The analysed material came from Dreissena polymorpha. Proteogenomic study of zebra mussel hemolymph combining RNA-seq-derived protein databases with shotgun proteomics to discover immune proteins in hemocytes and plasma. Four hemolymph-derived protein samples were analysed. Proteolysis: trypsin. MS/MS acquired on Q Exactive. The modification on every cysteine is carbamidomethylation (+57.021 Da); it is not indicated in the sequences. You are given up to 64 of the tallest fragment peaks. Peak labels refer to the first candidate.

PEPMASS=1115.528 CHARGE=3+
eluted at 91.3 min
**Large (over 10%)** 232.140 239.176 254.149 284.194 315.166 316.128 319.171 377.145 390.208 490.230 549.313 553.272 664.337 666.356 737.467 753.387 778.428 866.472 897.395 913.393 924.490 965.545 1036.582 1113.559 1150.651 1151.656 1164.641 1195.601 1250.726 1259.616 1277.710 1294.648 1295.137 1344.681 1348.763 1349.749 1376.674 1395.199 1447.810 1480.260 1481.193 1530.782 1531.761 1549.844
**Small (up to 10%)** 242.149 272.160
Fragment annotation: y2 at 232.140, y3 at 319.171, y4 at 390.208, y5 at 553.272, y6 at 666.356, y7 at 753.387, y8 at 866.472, y9 at 965.545, y10 at 1036.582, y11 at 1164.641, y12 at 1277.710, y13 at 1348.763, y14 at 1447.810, b3 at 377.145, b4 at 490.230, b7 at 913.393, QI internal at 242.149, VAI internal at 284.194
Best hit: M[+15.9949]TQIM[+15.9949]FETFNCPAMYVAIQAVLSLYASGR (prob. 75%) / M[+15.9949]TQIMFETFNCPAM[+15.9949]YVAIQAVLSLYASGR (prob. 15%)
The fragments leave the site open.
Observed mass: 3343.562 Da